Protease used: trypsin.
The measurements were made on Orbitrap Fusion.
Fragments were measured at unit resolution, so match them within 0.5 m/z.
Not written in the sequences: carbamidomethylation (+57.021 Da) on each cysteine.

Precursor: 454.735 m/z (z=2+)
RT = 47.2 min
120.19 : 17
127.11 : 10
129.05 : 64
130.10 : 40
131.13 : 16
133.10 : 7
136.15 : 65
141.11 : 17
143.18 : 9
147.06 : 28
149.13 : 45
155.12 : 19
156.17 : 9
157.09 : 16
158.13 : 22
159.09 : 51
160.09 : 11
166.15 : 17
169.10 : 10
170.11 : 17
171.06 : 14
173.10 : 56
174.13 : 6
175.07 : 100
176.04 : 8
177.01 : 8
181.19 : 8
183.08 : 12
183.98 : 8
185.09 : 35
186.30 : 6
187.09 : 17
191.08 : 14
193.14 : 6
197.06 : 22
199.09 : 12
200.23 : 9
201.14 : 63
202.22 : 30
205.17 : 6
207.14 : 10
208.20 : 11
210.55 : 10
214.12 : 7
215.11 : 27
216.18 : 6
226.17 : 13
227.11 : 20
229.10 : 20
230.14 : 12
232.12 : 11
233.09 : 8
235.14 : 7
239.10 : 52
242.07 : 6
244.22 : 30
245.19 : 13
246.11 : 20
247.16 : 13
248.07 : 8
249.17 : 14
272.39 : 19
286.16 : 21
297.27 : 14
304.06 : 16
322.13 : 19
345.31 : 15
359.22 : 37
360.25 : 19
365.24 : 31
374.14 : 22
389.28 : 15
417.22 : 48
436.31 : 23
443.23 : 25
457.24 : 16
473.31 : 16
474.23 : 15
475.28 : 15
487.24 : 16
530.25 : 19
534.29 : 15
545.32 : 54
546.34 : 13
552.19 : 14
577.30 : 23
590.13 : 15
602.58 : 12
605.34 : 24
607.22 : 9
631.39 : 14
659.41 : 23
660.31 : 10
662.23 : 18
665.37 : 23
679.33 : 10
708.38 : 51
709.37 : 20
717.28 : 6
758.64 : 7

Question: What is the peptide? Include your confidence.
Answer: AEYWLAR, almost certain

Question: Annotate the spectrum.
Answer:
175.07: y1+
136.15: imm. Y
201.14: b2+
173.10: a2+
545.32: y4+
159.09: imm. W
708.38: y5+
359.22: y3+
158.13: y1-NH3+
246.11: y2+
229.10: y2-NH3+
709.37: y5+ iso1
157.09: y1-H2O+
546.34: y4+ iso1
183.08: b2-H2O+
717.28: b6-NH3+

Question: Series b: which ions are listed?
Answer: b2.

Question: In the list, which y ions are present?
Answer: y1, y2, y3, y4 and y5.

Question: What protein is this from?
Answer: Rmt3 (rmt3, Q2YHH8), residues 52 to 58; it is shared, with other genes numbering 1.